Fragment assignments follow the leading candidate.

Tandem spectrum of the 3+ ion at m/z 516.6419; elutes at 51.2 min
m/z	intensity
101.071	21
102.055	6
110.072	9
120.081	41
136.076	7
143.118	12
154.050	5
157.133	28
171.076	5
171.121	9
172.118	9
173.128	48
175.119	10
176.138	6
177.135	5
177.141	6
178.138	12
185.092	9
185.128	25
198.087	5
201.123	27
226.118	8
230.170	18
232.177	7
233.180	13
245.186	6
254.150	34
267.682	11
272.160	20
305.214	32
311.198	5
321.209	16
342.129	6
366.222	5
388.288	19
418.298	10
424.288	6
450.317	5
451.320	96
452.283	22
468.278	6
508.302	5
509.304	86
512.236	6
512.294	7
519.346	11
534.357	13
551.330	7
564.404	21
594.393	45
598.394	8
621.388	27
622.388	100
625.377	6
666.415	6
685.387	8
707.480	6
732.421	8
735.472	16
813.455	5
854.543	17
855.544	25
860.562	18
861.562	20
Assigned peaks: 101.071 imm. Q; 120.081 imm. F; 305.214 intact tag; 424.288 a1+; 451.320 y1+; 452.283 b1+; 509.304 b2+; 534.357 y2-CH4SO+; 594.393 a3+; 621.388 y3-CH4SO+; 622.388 b3+; 685.387 y3+; 707.480 a4+; 735.472 b4+
Candidate peptides: {"[+304.2071]-FGLIQSM[+15.9949]K[+304.2071]": "high, 98%"}
Modifications: a TMTpro tag on the N-terminus, oxidation on M7 and a TMTpro tag on K8
Chemical formula: C58[13C]14H120N12[15N]4O18S
Monoisotopic mass: 1546.9038 Da
Error: +0.0 ppm
Matched intensity: 46%
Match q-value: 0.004
Organism: Homo sapiens

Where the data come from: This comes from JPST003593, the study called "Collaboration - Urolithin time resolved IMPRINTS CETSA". The sample was obtained from Homo sapiens. The sample: strain: HEK293; material: cells; fraction: 2. Protease: trypsin. Which instrument and fragmentation? Q Exactive and HCD.